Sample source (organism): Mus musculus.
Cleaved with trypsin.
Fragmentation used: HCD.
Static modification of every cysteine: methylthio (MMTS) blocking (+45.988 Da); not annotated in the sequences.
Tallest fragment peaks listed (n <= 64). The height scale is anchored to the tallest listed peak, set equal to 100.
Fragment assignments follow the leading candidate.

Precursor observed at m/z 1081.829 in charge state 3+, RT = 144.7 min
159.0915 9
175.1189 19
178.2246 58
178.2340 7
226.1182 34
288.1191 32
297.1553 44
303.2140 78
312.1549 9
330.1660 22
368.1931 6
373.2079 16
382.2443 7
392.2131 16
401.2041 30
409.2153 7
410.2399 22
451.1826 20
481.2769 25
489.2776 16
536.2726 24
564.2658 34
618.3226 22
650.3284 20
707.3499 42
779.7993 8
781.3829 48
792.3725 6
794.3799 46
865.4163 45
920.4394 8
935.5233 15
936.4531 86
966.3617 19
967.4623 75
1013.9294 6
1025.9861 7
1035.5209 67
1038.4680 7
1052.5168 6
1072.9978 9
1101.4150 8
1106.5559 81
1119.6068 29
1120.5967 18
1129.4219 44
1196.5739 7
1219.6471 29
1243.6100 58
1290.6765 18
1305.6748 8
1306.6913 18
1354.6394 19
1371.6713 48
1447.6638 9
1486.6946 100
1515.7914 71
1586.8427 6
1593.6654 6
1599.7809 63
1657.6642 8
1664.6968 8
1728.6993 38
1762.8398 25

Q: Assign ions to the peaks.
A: 175.1189 [y1]; 409.2153 [y3]; 650.3284 [y6]; 707.3499 [y7]; 794.3799 [y8]; 865.4163 [y9]; 936.4531 [y10]; 1035.5209 [y11]; 1106.5559 [y12]; 1219.6471 [y13]; 1290.6765 [y14]; 1515.7914 [y16]; 1586.8427 [y17]; 966.3617 [b7]; 1129.4219 [b8]; 779.7993 [b13(2+)]; 1657.6642 [b14]; 1728.6993 [b15]; 1593.6654 [b14-64]; 1664.6968 [b15-64]; 297.1553 [int(APQ)]; 368.1931 [int(APQA)]; 410.2399 [int(PQAL)]; 481.2769 [int(PQALA)]

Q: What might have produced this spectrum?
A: FCQEFQHYPAM[+15.9949]GGVAPQALAVAASGPGSSFR
Match confidence: 99%